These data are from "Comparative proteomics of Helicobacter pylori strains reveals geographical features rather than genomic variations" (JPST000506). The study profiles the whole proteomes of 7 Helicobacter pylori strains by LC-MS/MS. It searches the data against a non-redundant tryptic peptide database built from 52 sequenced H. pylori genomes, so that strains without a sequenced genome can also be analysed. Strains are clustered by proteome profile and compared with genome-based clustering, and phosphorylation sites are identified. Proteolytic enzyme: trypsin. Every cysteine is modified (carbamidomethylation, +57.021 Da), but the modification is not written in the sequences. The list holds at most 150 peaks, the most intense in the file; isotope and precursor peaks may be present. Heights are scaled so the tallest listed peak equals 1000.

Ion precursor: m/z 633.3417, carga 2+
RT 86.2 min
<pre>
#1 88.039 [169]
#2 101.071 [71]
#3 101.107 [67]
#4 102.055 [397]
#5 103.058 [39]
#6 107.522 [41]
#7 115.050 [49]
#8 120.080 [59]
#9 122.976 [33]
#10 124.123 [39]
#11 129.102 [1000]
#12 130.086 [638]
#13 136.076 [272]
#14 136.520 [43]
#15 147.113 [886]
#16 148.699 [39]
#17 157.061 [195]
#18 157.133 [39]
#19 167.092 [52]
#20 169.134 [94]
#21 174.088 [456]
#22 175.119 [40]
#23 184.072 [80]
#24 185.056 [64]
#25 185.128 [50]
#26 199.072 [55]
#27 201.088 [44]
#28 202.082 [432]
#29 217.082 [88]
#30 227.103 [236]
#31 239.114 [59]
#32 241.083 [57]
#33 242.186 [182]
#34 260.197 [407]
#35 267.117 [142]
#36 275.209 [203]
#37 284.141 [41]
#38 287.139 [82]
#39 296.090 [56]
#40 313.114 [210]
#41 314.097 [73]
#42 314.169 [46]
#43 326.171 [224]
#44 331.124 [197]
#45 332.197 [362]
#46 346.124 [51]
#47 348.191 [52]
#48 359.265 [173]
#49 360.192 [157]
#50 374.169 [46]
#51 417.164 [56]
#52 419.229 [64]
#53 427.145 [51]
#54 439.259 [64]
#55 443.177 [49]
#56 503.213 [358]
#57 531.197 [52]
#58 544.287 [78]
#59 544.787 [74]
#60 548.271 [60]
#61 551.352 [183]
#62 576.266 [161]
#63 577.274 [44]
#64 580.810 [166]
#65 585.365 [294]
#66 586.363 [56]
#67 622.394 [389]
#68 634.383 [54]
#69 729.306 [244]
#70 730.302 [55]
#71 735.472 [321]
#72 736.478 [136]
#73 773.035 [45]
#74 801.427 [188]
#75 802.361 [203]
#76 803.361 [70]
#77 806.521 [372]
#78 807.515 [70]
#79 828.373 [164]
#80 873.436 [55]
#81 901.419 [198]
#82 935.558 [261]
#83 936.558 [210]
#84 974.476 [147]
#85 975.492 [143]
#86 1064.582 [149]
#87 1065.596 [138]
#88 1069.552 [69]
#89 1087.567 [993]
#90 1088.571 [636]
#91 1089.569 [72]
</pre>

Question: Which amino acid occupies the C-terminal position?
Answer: That is lysine (K).

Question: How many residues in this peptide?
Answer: 11 residues.

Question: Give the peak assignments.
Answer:
y(1) +K: 147.11
y(2) +K: 275.21
y(4) +YL: 551.35
y(5) +A: 622.39
y(6) +I: 735.47
y(7) +A: 806.52
y(8) +E: 935.56
y(9) +E: 1064.58
b(2) +NS: 202.08
b(3) +E: 331.12
b(5) +EA: 531.20
y(1)-H2O: 129.10
y(1)-NH3: 130.09
b(2)-H2O: 184.07
b(2)-NH3: 185.06
b(3)-H2O: 313.11
b(3)-NH3: 314.10
a(2): 174.09
a(5): 503.21
internal EAI: 314.17
internal SEE: 346.12
internal IAY: 348.19
internal SEEA: 417.16
internal AIAY: 419.23
immonium K: 101.11
immonium E: 102.06
immonium Y: 136.08
immonium E isotope: 103.06
y(6) isotope: 736.48
y(8) isotope: 936.56

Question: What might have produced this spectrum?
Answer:
1. NSEEAIAYLKK, 0.99

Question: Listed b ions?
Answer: b2, b3 and b5.

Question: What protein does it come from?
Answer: Aspartyl/glutamyl-tRNA(Asn/Gln) amidotransferase subunit B (gatB, O25372, Helicobacter pylori), residues 159 to 169.

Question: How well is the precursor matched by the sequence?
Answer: Referenced to the computed m/z of 633.3404, the error is +2.0 ppm.

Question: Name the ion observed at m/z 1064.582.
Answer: Assignment for m/z 1064.582: y(9), i.e. the last 9 residues (EEAIAYLKK), charge 1+.